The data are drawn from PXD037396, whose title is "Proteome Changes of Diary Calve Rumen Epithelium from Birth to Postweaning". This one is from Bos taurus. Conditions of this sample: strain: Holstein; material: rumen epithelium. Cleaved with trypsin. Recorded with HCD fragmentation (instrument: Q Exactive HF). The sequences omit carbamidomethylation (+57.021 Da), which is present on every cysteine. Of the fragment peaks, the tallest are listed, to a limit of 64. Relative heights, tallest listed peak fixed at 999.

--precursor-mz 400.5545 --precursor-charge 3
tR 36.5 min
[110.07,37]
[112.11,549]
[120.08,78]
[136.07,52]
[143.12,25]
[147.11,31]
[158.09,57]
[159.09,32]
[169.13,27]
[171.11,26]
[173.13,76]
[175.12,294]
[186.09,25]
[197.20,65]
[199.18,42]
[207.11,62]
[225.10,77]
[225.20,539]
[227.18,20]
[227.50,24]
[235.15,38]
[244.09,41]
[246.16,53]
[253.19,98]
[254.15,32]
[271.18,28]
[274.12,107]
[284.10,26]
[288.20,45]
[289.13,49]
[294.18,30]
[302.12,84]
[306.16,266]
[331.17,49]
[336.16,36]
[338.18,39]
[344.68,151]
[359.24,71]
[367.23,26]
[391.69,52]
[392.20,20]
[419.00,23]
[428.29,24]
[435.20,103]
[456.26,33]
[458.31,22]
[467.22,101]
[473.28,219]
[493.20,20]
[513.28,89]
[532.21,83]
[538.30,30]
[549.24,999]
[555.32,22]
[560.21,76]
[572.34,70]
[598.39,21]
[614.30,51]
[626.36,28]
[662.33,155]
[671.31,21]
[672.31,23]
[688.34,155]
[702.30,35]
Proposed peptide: SHLEFLGQLR (prob. 99%)
PTMs: none; Taxon: Bos taurus; Order not fixed by the main ion series: S1-H2, G7-Q8
Explained peaks: imm. H (110.07) | imm. F (120.08) | y1-NH3 (158.09) | y1 (175.12) | b2 (225.10) | y2-NH3 (271.18) | y2 (288.20) | b3 (338.18) | y4-NH3 (456.26) | b4 (467.22) | y4 (473.28) | b9 2+ (513.28) | b5 (614.30)